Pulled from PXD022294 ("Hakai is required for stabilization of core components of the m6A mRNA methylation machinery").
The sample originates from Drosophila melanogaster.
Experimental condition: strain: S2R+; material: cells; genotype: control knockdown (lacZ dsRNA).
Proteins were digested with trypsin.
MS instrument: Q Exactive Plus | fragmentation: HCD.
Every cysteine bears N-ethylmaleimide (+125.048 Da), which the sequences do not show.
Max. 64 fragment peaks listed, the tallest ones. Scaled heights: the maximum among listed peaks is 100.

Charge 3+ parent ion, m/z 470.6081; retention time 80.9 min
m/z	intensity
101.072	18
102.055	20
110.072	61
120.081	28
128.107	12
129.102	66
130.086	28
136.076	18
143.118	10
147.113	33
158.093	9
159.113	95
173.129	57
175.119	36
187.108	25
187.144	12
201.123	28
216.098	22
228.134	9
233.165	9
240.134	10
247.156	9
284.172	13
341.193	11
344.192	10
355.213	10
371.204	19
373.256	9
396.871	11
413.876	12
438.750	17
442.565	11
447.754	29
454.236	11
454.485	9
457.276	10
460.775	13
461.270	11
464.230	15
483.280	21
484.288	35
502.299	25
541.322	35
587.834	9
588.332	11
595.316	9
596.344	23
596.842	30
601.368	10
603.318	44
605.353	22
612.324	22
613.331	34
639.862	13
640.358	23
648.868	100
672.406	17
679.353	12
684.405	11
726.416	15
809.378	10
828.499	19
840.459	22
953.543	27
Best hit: LSQKLNLELSHK
Conf.: confident
Bonds covered: 11 of 11; Neutral mass: 1408.802 Da
Identified fragments:
  101.072 immonium Q
  102.055 immonium E
  110.072 immonium H
  129.102 y1-H2O
  130.086 y1-NH3
  147.113 y1
  173.129 a2
  201.123 b2
  216.098 internal SQ
  228.134 internal LN
  284.172 y2
  344.192 internal SQK
  371.204 y3
  457.276 b4
  484.288 y4
  541.322 y9++
  595.316 y5-H2O
  596.344 y10-H2O++
  596.842 y10-NH3++
  605.353 y10++
  613.331 y5
  639.862 y11-H2O++
  640.358 y11-NH3++
  648.868 y11++
  684.405 b6
  726.416 y6
  840.459 y7
  953.543 y8
Apparently also in the isolation window: SVEEHGVAVEVVR, charge 3, m/z 470.58; its peaks: y1 175.119, b2 187.108, y3 373.256, y4 502.299, y5 601.368, y6 672.406, b8 809.378, y8 828.499